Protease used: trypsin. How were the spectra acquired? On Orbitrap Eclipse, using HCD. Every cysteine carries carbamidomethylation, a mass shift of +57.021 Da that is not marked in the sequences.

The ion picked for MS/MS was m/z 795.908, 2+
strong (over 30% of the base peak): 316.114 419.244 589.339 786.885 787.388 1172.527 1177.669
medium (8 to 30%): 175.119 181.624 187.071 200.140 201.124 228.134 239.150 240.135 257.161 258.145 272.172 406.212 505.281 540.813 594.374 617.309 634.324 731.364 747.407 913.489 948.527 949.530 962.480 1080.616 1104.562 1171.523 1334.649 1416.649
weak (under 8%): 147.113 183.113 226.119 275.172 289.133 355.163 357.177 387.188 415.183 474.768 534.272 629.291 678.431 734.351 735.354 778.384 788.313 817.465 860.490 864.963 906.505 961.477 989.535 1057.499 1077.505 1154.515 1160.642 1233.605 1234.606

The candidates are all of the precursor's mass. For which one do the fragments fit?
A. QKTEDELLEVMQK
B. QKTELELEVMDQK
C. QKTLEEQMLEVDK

It's A: QKTEDELLEVMQK. Count of matched b and y ions: 13 for A, 7 for B and 5 for C.

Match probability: 99%
Labelled peaks:
precursor-NH3(2+)	787.388
b2-NH3	240.135
b2-H2O	239.150
y11	1334.649
y3	406.212
y10(2+)	617.309
y4	505.281
y2-NH3	258.145
b2	257.161
y5	634.324
y6	747.407
y9	1104.562
y2	275.172
y1	147.113
y8	989.535
y10 13C	1234.606
y7	860.490
y10	1233.605